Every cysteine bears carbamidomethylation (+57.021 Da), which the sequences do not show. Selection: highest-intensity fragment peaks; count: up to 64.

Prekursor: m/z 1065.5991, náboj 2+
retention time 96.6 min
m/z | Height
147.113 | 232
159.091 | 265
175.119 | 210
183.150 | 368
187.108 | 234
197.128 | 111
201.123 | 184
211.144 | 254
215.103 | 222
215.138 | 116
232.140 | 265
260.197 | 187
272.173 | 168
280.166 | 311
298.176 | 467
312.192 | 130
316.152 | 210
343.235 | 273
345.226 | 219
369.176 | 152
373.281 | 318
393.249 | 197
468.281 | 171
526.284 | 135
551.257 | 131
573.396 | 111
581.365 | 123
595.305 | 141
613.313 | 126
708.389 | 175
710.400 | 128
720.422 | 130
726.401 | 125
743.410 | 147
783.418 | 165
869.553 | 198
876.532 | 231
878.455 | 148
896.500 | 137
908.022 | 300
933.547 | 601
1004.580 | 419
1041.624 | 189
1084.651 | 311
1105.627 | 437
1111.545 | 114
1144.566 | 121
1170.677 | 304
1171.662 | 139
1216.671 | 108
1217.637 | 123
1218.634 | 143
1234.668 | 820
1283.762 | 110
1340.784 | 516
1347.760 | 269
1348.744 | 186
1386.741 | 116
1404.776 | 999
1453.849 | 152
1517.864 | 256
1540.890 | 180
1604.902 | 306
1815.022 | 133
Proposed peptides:
1) DVTPLSLGIETAGGVM(ox)TVLIK	99%
Modified residues: oxidation on M16; Formula: C94H164N22O31S; Cleavages seen: 16 of 20; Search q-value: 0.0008; From protein: Heat shock cognate 71 kDa protein (HSPA8, P11142); Location: 395-415; Peptide ends: one end was not made by the enzyme; Residues whose order the peaks leave open: D1-V2, P4-L5, G14-V15, T17-V18
What each peak is:
y1	147.113
internal PL-28	183.150
a2	187.108
internal VT	201.123
internal PL	211.144
b2	215.103
y2	260.197
internal VTP-18	280.166
internal VTP	298.176
internal TPL	312.192
b3	316.152
y3	373.281
internal PLSLG	468.281
b5	526.284
y5	573.396
internal PLSLGI	581.365
b6-18	595.305
b6	613.313
b7-18	708.389
y6	720.422
b7	726.401
b8	783.418
y8	876.532
b9	896.500
y18^2+	908.022
y9	933.547
y10	1004.580
y11-64	1041.624
y11	1105.627
y12-64	1170.677
y12-18	1216.671
y12-17	1217.637
y12-17 iso1	1218.634
y12	1234.668
y13-64	1283.762
y14-64	1340.784
y13	1347.760
y14-18	1386.741
y14	1404.776
y15	1517.864
y16-64	1540.890
y16	1604.902
y18	1815.022

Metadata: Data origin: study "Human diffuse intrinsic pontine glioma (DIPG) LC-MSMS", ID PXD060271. The origin of the sample is Homo sapiens. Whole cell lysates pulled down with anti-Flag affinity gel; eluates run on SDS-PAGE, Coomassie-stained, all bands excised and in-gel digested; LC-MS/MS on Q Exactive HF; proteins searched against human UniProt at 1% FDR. Sample conditions: material: cells; extract: anti-Flag immunoprecipitation. The sample was digested using trypsin. The peptide ions were fragmented by HCD; the mass spectrometer was Q Exactive HF.